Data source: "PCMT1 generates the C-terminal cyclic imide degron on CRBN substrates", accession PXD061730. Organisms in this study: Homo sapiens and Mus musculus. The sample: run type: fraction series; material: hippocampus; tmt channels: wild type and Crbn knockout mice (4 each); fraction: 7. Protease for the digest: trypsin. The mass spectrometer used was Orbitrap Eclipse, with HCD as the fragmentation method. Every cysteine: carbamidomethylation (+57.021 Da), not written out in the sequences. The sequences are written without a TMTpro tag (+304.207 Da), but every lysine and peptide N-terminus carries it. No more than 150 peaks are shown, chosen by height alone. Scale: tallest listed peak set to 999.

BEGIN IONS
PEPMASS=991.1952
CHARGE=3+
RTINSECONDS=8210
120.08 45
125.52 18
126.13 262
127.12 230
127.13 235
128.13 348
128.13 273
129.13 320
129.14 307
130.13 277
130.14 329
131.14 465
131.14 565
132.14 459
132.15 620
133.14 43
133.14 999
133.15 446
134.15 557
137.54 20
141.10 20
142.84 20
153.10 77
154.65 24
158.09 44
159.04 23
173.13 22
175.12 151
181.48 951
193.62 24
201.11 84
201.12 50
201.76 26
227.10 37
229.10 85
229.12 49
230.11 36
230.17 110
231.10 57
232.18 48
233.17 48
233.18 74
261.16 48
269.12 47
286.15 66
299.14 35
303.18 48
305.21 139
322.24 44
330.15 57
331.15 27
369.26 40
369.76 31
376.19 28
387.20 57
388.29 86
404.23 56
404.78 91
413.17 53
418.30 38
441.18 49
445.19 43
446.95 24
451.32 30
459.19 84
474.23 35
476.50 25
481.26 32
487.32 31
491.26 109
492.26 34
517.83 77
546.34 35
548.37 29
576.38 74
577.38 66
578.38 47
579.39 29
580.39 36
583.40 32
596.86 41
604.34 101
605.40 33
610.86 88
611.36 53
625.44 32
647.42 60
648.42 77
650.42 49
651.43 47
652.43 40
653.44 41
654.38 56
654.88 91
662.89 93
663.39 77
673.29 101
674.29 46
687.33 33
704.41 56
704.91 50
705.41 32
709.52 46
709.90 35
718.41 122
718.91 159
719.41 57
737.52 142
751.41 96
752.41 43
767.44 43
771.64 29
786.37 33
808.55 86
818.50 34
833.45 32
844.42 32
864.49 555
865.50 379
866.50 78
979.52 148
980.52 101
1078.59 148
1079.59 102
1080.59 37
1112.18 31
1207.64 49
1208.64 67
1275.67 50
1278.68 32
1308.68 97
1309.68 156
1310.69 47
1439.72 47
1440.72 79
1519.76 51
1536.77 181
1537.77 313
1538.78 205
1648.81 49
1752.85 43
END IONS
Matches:
- KAPEGESQPMTEVDLFISTQR - 0.99
Modified residues: only the fixed ones
Molecular formula: C117[13C]14H213N29[15N]4O42S
Monoisotopic mass: 2970.5618 Da
Error: +0.7 ppm
Matched intensity: 74%
Backbone bonds with an ion: 19 of 20
Observed mass: 2970.564 Da
Stretches of unproven order: P3-E4
What each peak is:
| m/z | ion |
|---|---|
| 133.14 | tag reporter |
| 132.15 | tag reporter |
| 131.14 | tag reporter |
| 134.15 | tag reporter |
| 864.49 | y7 |
| 131.14 | tag reporter |
| 132.14 | tag reporter |
| 133.15 | tag reporter |
| 865.50 | y7 isotope |
| 128.13 | tag reporter |
| 130.14 | tag reporter |
| 129.13 | tag reporter |
| 1537.77 | y13 isotope |
| 129.14 | tag reporter |
| 130.13 | tag reporter |
| 128.13 | tag reporter |
| 126.13 | tag reporter |
| 127.13 | tag reporter |
| 127.12 | tag reporter |
| 1538.78 | y13 2nd isotope |
| 1536.77 | y13 |
| 718.91 | b8++ isotope |
| 175.12 | y1 |
| 979.52 | y8 |
| 1078.59 | y9 |
| 737.52 | b1 |
| 305.21 | intact tag |
| 718.41 | b8++ |
| 491.26 | y4 |
| 1079.59 | y9 isotope |
| 980.52 | y8 isotope |
| 604.34 | y5 |
| 673.29 | PMTEVD internal |
| 1308.68 | y11 |
| 751.41 | y6 |
| 404.78 | b2++ |
| 610.86 | b6++ |
| 808.55 | b2 |
| 459.19 | PMTE internal |
| 1440.72 | y12 isotope |
| 866.50 | y7 2nd isotope |
| 517.83 | b4++ |
| 1208.64 | y10 isotope |
| 286.15 | y2-NH3 |
| 330.15 | PMT internal |
| 719.41 | b8++ 2nd isotope |
| 387.20 | y3-NH3 |
| 404.23 | y3 |
| 654.38 | b7++ |
| 413.17 | PEGE internal |
| 611.36 | b6++ isotope |
| 1275.67 | b18-H2O++ |
| 1207.64 | y10 |
| 303.18 | y2 |
| 1439.72 | y12 |
| 674.29 | PMTEVD internal isotope |
| 709.52 | a1 |
| 120.08 | immonium F |
| 158.09 | y1-NH3 |
| 752.41 | y6 isotope |
| 133.14 | tag reporter |
| 445.19 | TEVD internal |
| 369.26 | b1++ |
| 1080.59 | y9 2nd isotope |
| 546.34 | b5++ |
| 474.23 | y4-NH3 |
| 492.26 | y4 isotope |
| 481.26 | y8-H2O++ |
| 369.76 | b1++ isotope |
| 376.19 | DLF internal |
| 331.15 | PMT internal isotope |